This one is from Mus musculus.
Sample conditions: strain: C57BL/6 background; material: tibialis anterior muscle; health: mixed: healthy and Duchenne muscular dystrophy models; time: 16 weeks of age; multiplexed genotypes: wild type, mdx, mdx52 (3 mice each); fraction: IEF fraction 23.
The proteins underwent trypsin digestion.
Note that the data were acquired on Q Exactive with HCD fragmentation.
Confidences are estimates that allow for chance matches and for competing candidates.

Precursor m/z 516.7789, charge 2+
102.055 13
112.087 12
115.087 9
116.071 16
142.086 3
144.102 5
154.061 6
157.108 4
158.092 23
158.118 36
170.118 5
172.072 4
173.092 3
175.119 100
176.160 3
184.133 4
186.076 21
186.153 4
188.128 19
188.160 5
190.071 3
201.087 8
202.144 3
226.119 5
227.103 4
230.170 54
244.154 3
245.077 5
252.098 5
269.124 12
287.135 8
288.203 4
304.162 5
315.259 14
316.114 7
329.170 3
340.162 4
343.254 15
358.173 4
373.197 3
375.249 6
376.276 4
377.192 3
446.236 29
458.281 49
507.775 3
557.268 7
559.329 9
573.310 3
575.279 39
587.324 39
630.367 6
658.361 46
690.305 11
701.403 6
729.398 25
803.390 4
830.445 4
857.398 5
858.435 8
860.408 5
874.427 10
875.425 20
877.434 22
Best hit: [+229.1629]-IDEAAER
Confidence in the match: possible
Other candidates: [+229.1629]-LDEAAER (possible)
Measured neutral mass: 1031.543 Da
Peak annotations (first sequence): 102.055 immonium E, 112.087 immonium R-NH3, 157.108 y1-H2O, 158.092 y1-NH3, 173.092 int(EA-CO), 175.119 y1, 201.087 int(EA), 230.170 tag ion, 245.077 int(DE), 287.135 y2-NH3, 304.162 y2, 315.259 a1, 316.114 int(DEA), 343.254 b1, 358.173 y3-NH3, 446.236 y4, 458.281 b2, 507.775 parent-H2O^2, 557.268 y5-H2O, 559.329 a3, 575.279 y5, 587.324 b3, 630.367 a4, 658.361 b4, 690.305 y6, 701.403 a5, 729.398 b5, 830.445 a6, 858.435 b6